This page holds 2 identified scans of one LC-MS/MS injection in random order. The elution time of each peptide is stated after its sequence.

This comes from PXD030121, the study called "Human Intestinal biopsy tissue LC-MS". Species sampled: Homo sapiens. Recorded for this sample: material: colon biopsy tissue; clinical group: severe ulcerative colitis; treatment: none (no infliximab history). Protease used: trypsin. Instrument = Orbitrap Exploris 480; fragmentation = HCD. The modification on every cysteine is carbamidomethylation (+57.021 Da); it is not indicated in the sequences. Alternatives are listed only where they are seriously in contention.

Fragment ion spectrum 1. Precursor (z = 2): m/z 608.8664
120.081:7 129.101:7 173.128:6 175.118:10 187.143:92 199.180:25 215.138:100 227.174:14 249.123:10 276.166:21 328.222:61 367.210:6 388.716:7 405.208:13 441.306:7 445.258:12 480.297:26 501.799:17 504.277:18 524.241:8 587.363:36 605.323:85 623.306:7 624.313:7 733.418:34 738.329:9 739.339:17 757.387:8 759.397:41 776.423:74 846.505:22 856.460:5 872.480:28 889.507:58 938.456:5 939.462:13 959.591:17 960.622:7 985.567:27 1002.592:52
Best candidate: TLLIK(+43.01)TVETR
Estimated confidence: high
Fragment ions: {"175.118": "y1", "276.166": "y2", "405.208": "y3", "504.277": "y4", "605.323": "y5", "776.423": "y6", "388.716": "y6²⁺", "889.507": "y7", "445.258": "y7²⁺", "1002.592": "y8", "501.799": "y8²⁺", "215.138": "b2", "328.222": "b3", "441.306": "b4", "759.397": "y6-NH3", "872.480": "y7-NH3", "985.567": "y8-NH3", "187.143": "a2", "199.180": "int LL-CO", "227.174": "int LL"}
RT: 47.9 min

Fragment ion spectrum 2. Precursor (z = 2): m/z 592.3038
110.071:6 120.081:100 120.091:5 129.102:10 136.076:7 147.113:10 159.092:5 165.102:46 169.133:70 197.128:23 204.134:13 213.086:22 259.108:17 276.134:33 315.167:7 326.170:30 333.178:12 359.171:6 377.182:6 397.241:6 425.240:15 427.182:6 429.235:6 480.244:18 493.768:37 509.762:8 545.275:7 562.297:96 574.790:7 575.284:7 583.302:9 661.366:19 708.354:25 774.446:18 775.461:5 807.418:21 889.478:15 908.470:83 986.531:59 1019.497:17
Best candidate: FQTVDLFEGK
Estimated confidence: very high
Fragment ions: {"147.113": "y1", "204.134": "y2", "333.178": "y3", "480.244": "y4", "708.354": "y6", "807.418": "y7", "908.470": "y8", "276.134": "b2", "377.182": "b3", "129.102": "y1-H2O", "315.167": "y3-H2O", "509.762": "y9-H2O²⁺", "259.108": "b2-NH3", "359.171": "b3-H2O", "583.302": "p-H2O²⁺", "429.235": "int TVDL", "120.081": "imm(F)"}
RT: 56.6 min